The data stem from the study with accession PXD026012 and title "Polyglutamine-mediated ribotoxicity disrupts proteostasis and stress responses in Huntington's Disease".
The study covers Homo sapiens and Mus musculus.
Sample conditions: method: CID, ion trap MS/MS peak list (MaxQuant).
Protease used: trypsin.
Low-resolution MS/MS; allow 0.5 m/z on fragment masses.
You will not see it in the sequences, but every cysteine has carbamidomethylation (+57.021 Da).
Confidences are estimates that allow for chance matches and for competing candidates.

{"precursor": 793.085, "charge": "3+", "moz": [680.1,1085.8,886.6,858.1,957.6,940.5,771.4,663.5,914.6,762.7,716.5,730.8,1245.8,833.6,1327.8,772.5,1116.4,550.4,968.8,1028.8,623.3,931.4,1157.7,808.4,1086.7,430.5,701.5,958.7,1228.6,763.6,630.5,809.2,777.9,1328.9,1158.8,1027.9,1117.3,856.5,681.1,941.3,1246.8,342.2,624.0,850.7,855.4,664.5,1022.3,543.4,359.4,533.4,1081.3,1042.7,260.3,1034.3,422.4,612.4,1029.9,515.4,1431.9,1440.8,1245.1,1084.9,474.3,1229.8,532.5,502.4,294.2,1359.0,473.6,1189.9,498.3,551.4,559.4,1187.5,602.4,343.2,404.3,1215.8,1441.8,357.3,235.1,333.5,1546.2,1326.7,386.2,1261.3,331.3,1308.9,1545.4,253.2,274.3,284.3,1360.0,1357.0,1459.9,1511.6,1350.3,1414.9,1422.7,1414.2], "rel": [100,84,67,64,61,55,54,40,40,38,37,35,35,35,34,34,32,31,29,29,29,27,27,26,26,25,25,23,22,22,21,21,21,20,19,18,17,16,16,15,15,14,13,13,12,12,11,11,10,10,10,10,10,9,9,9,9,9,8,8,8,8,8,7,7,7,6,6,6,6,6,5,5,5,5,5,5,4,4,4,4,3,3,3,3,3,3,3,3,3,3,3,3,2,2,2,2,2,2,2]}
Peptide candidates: unknown
Measured neutral mass: 2376.233 Da